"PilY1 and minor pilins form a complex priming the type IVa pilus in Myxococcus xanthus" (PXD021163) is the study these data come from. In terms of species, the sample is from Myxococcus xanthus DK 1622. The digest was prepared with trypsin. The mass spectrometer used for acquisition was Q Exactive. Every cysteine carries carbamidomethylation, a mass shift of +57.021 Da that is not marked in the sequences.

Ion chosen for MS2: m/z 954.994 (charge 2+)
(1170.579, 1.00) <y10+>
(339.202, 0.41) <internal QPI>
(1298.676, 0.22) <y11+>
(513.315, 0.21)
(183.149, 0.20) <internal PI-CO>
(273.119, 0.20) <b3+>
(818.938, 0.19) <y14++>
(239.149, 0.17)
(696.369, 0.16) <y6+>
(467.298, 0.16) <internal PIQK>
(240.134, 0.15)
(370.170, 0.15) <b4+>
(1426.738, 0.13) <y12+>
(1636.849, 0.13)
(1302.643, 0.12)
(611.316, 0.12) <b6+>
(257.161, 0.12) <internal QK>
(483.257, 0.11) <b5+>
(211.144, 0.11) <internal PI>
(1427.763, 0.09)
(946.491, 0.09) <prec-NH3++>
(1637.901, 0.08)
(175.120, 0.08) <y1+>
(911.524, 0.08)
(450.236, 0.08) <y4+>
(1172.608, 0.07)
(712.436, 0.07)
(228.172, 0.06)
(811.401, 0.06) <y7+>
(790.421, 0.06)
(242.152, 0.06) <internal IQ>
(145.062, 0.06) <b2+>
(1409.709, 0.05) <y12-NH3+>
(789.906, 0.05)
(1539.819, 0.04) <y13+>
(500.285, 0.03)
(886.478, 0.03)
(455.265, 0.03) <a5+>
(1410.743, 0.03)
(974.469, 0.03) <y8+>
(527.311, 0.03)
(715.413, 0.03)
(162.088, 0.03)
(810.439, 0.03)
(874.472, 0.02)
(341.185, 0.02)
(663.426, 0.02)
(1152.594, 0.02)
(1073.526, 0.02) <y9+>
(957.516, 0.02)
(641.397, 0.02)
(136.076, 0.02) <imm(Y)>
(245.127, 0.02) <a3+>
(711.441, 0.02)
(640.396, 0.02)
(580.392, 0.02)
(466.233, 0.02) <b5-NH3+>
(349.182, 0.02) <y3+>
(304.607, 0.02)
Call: SGQPIQKPVYDFVTSSR, 99%
Mods: none; Matched intensity: 69%; Bond coverage: 13 of 16; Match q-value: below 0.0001; Protein: Uridine kinase (udk, Q1D4T9); Organism: Myxococcus xanthus